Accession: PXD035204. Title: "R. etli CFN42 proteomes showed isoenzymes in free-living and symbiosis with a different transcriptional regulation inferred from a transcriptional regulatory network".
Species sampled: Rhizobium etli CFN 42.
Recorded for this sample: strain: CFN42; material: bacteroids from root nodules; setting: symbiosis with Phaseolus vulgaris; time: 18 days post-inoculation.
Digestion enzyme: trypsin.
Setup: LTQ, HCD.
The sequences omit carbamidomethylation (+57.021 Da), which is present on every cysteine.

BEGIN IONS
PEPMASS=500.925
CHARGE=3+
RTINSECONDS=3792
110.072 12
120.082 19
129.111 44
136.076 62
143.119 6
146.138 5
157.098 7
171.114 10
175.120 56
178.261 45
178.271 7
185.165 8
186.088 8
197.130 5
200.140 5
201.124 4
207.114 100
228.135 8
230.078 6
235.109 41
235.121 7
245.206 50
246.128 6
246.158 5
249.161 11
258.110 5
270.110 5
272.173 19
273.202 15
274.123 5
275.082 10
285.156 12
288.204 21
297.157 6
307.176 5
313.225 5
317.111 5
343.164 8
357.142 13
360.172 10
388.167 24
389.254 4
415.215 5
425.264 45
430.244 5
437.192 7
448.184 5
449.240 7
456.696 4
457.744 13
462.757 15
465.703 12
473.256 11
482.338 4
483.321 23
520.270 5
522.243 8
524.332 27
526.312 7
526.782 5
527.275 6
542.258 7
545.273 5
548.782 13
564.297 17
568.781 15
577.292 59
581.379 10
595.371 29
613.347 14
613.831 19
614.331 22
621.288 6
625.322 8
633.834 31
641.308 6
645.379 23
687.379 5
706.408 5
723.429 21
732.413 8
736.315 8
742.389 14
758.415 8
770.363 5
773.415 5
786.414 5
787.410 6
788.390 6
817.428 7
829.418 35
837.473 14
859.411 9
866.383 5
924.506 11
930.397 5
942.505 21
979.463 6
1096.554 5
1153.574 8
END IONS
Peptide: AYLGGDSNQAVHIR [confident, 99%]
Mods: none | Molecular formula: C64H101N21O21 | Calculated monoisotopic mass: 1499.7481 Da | Bond coverage: 12 of 13 | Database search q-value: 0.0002 | Protein's organism: Rhizobium etli
Peak labels: 175.120 -> y1, 288.204 -> y2, 425.264 -> y3, 524.332 -> y4, 595.371 -> y5, 723.429 -> y6, 837.473 -> y7, 924.506 -> y8, 462.757 -> y8^2, 520.270 -> y9^2, 1096.554 -> y10, 548.782 -> y10^2, 1153.574 -> y11, 577.292 -> y11^2, 633.834 -> y12^2, 235.109 -> b2, 706.408 -> y6-NH3, 568.781 -> y11-NH3^2, 625.322 -> y12-NH3^2, 207.114 -> a2, 143.119 -> internal LG-CO, 171.114 -> internal LG, 228.135 -> internal LGG, 230.078 -> internal GGD, 317.111 -> internal DSN, 343.164 -> internal LGGD, 110.072 -> immonium H, 136.076 -> immonium Y